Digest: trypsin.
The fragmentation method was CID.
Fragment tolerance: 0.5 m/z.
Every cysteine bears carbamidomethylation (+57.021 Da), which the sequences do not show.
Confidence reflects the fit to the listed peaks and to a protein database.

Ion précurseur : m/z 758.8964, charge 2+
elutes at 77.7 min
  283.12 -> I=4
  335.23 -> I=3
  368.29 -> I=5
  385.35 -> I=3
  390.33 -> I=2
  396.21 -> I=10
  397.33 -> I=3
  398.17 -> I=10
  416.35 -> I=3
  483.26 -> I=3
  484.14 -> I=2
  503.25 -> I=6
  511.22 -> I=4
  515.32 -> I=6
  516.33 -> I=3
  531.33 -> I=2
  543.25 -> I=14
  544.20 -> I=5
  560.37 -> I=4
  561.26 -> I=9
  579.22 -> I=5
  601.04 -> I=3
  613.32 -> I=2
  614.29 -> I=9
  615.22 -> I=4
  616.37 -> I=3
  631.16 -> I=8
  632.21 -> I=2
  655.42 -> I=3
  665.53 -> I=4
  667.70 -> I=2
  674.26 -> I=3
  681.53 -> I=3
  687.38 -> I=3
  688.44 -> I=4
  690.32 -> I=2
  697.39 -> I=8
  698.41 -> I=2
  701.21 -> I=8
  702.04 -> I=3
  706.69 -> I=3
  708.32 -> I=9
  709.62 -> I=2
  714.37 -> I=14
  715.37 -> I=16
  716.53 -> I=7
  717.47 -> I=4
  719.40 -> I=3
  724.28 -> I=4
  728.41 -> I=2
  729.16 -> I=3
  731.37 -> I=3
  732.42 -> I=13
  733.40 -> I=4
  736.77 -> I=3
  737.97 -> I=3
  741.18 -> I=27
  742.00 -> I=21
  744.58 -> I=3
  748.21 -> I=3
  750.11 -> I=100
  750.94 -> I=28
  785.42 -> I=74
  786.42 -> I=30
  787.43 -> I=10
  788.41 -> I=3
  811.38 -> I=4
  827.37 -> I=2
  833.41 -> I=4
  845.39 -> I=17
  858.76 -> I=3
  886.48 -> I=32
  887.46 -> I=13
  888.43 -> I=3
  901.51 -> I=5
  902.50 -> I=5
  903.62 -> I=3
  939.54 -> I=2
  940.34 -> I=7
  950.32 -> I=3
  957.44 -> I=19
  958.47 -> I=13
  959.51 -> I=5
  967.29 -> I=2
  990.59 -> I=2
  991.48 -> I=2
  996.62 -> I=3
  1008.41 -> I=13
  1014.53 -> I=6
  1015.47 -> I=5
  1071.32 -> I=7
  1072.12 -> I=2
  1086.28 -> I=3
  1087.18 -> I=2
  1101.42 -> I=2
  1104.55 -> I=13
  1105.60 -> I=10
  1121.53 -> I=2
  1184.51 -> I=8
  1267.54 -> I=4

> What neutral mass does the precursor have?
1515.778 Da, found by subtracting 1.00728 from the m/z and multiplying the difference by 2.

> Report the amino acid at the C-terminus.
R = arginine.

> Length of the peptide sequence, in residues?
Number of residues: 15.

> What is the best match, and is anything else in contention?
QGGGLFATPGQLNTR
Estimated probability: 0.99

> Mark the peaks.
390.33 = y3, 503.25 = y4, 688.44 = y6, 785.42 = y7, 886.48 = y8, 957.44 = y9, 1104.55 = y10, 560.37 = b6, 732.42 = b8, 1014.53 = b11, 939.54 = y9-H2O, 283.12 = b4-NH3, 396.21 = b5-NH3, 543.25 = b6-NH3, 714.37 = b8-H2O, 715.37 = b8-NH3, 811.38 = b9-H2O, 614.29 = b7-NH3 or y5-NH3, 750.11 = precursor-H2O(2+), 397.33 = b5-NH3 isotope, 544.20 = b6-NH3 isotope, 716.53 = b8-NH3 isotope, 733.40 = b8 isotope, 786.42 = y7 isotope, 887.46 = y8 isotope, 958.47 = y9 isotope, 1105.60 = y10 isotope

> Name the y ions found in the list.
y3, y4, y6, y7, y8, y9 and y10.